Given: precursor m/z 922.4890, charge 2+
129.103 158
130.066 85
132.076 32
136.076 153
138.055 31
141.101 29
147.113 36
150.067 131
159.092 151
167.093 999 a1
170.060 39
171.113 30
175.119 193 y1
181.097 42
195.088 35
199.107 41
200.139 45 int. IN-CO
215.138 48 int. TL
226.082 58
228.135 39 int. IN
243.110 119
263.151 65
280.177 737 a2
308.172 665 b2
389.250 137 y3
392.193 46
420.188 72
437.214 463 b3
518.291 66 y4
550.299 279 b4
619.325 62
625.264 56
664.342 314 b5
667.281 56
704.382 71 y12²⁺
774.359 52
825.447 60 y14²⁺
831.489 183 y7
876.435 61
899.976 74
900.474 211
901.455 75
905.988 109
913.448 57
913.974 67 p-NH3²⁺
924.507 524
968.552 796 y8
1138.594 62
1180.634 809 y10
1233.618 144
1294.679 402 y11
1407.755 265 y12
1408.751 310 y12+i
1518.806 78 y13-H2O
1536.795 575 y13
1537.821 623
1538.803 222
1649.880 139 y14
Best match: H[Carbamidomethyl]LEINPDHSIIETLR
Estimated confidence: low
Other contenders: [Carbamidomethyl]-HLEINPDHSIIETLR - very low
Taxon: Homo sapiens
Neutral mass: 1842.963 Da

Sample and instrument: Material from Homo sapiens was analysed. Recorded for this sample: strain: HEK293T; material: cells; treatment: paclitaxel (mitotic arrest); time: mitosis; medium: DMEM with 10% fetal bovine serum; extract: anti-FLAG immunoprecipitation, in-gel digest. The protease here was trypsin. MS2 spectra: HCD, acquired on Q Exactive HF.